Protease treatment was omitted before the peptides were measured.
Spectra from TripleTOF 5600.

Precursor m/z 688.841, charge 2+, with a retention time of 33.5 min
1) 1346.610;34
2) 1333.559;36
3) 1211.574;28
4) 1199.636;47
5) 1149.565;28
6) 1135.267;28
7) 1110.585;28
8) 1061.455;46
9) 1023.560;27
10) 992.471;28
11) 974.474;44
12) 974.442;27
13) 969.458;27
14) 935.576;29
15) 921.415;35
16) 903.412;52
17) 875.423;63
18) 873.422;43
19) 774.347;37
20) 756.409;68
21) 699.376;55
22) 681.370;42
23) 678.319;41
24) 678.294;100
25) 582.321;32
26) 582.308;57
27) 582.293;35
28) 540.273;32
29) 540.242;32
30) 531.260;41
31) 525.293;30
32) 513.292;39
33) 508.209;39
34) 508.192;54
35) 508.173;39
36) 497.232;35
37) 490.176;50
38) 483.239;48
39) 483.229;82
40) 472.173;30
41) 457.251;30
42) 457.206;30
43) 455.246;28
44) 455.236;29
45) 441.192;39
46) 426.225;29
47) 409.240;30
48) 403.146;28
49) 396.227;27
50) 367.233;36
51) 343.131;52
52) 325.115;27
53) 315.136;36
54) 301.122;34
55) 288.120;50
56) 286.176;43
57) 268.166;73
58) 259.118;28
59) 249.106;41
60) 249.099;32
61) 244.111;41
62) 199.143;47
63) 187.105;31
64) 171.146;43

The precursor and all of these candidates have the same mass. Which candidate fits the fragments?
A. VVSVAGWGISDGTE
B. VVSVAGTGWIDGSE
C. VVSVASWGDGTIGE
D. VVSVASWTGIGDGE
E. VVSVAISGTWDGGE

Option: A; peptide: VVSVAGWGISDGTE. Matched b and y ions per candidate: 10 for A, 5 for B, 4 for C, 4 for D and 4 for E.

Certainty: very strong
What each peak is: 171.146 [a2], 199.143 [b2], 249.106 [y2], 268.166 [b3-H2O], 286.176 [b3], 288.120 [y3-H2O], 367.233 [b4-H2O], 403.146 [y4-H2O], 490.176 [y5-H2O], 508.192 [y5], 513.292 [b6], 678.294 [y7], 681.370 [b7-H2O], 699.376 [b7], 756.409 [b8], 903.412 [y9-H2O], 921.415 [y9], 974.442 [y10-H2O], 992.471 [y10], 1110.585 [b12-H2O], 1211.574 [b13-H2O]